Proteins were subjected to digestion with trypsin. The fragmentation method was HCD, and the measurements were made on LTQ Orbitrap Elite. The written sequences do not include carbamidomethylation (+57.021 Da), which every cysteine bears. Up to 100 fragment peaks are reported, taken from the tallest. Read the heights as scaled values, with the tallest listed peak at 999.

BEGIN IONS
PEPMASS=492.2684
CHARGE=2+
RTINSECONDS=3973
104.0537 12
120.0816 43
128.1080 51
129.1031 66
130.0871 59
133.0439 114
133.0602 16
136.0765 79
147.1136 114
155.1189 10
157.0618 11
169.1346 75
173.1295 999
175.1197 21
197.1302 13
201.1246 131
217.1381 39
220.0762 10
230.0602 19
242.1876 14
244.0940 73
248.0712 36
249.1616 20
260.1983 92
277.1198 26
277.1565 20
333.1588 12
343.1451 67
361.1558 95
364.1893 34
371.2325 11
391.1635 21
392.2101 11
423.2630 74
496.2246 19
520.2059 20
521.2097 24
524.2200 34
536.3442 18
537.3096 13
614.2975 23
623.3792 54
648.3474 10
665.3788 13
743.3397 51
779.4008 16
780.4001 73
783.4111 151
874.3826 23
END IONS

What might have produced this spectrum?
SLCSIYLK
Chance of being right: 99%

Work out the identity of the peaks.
{"y1": 147.1136, "y2": 260.1983, "y3": 423.2630, "y4": 536.3442, "y5": 623.3792, "y6": 783.4111, "y6++": 392.2101, "b2": 201.1246, "b3": 361.1558, "y1-H2O": 129.1031, "y1-NH3": 130.0871, "y2-H2O": 242.1876, "b3-H2O": 343.1451, "a2": 173.1295, "a3": 333.1588, "int CS-CO": 220.0762, "int CS-H2O": 230.0602, "int CS": 248.0712, "int IY-CO": 249.1616, "int IY": 277.1565, "int SIY": 364.1893, "int CSIY": 524.2200, "immonium C(cam)": 133.0439, "immonium Y": 136.0765}

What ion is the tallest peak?
Assignment for m/z 173.1295: a2, i.e. the first 2 residues (SL), charge 1+, minus CO.